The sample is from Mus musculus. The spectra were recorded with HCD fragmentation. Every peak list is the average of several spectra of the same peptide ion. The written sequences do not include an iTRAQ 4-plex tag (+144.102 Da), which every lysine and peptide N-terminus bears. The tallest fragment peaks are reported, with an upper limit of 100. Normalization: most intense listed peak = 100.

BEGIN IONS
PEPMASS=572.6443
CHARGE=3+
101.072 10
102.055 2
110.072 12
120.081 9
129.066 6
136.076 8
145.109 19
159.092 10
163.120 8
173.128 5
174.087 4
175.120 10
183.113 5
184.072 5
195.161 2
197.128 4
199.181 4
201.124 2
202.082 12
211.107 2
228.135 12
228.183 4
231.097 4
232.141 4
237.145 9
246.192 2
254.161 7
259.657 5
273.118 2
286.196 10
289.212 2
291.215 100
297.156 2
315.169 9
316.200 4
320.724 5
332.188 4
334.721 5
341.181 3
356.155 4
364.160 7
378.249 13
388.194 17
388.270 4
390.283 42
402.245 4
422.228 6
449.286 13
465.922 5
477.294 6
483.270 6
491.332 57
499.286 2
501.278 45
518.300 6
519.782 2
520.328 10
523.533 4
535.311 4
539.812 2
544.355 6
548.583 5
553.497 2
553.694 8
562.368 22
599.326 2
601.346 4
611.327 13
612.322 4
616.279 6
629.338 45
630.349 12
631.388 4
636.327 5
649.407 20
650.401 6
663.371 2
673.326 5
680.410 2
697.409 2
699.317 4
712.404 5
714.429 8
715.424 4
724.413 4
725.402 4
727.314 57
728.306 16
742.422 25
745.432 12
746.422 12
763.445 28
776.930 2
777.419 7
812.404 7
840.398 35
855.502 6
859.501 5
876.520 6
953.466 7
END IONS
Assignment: SSS(ph)IQILNSATVK
Conf.: moderate
Next best: SS(ph)SIQILNSATVK [very low]
Fragment annotation (first sequence): 291.215 = y1; 390.283 = y2; 491.332 = y3; 562.368 = y4; 649.407 = y5; 763.445 = y6; 876.520 = y7; 232.141 = b1; 727.314 = b5; 840.398 = b6; 544.355 = y4-H2O; 631.388 = y5-H2O; 316.200 = y5-H2O^2; 745.432 = y6-H2O; 746.422 = y6-NH3; 859.501 = y7-NH3; 388.194 = b3-H3PO4; 501.278 = b4-H3PO4; 629.338 = b5-H3PO4; 742.422 = b6-H3PO4; 855.502 = b7-H3PO4; 699.317 = a5; 812.404 = a6; 173.128 = int TV-CO; 174.087 = int NS-CO; 183.113 = int TV-H2O; 184.072 = int NS-H2O; 201.124 = int TV; 202.082 = int NS; 228.135 = int LN; 273.118 = int NSA; 297.156 = int LNS-H2O; 315.169 = int LNS; 101.072 = Imm-Q; 145.109 = intact tag; 630.349 = b5-H3PO4 13C; 650.401 = y5 13C; 728.306 = b5 13C